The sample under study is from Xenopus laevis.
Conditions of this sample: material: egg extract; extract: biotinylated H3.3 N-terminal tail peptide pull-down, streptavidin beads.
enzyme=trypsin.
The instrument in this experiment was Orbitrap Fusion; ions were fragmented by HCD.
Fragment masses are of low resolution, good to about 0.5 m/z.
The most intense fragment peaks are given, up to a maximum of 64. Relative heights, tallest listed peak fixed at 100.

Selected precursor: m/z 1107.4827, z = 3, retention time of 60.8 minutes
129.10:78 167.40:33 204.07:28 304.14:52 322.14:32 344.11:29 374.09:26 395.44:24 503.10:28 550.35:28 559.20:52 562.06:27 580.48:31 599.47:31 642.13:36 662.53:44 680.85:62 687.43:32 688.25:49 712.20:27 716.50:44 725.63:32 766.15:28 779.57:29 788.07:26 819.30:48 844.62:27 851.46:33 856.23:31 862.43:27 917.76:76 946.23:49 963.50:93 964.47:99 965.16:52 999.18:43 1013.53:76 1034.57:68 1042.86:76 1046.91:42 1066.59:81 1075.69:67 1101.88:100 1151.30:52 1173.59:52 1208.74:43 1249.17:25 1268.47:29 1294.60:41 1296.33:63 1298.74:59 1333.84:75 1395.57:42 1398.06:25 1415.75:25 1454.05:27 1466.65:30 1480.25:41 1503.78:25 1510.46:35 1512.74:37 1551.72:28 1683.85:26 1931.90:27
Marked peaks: y2 (304.14); y9 (963.50); y10 (1066.59); y12 (1296.33); y13 (1395.57); y14 (1510.46); y18++ (964.47); b6 (642.13); b14 (1551.72); y4-NH3 (503.10); b10-H2O (1173.59); precursor-H2O+++ (1101.88)
Potential peptides:
  LAEQAERYDDMAASMKDVTECGGELSSEER 0.90
Calculated monoisotopic mass: 3319.4279 Da; Error: -0.5 ppm; Explained intensity: 25%; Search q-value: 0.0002; Source protein: Tyrosine 3-monooxygenase/tryptophan 5-monooxygenase activation protein theta S homeolog (ywhaq.S, Q7ZXH6); Location: 12-41; Taxon: Xenopus laevis; Precursor neutral mass: 3319.426 Da